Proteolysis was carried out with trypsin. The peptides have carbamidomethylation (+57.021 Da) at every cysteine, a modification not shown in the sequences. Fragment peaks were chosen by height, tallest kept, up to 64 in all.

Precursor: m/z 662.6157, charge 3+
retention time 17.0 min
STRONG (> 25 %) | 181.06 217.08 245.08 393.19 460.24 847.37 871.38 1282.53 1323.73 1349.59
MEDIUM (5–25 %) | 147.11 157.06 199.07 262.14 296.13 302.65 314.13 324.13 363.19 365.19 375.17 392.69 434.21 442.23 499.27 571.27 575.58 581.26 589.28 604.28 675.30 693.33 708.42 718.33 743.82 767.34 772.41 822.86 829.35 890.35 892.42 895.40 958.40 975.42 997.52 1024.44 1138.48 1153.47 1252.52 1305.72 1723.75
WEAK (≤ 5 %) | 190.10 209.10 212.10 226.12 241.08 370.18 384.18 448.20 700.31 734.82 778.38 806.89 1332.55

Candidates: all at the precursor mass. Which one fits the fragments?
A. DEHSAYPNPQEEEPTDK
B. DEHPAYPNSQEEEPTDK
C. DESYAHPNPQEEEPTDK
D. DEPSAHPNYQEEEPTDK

Select D (DEPSAHPNYQEEEPTDK).

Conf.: 99%
Peak annotations:
ion	m/z
y1+	147.11
y2+	262.14
y3+	363.19
y4+	460.24
y5+	589.28
y6+	718.33
y7+	847.37
y8+	975.42
y9+	1138.48
y10+	1252.52
y11+	1349.59
y11++	675.30
y12++	743.82
y14++	822.86
y15++	871.38
y15+++	581.26
b2+	245.08
y4-H2O+	442.23
y5-H2O+	571.27
y6-H2O+	700.31
y7-H2O+	829.35
y8-NH3+	958.40
y11-NH3+	1332.55
y12-H2O++	734.82
y15-H2O+	1723.75
a2+	217.08
a3+	314.13
int(AH)	209.10
int(PN)	212.10
int(PSAH)	393.19
int(PSAHPN)	604.28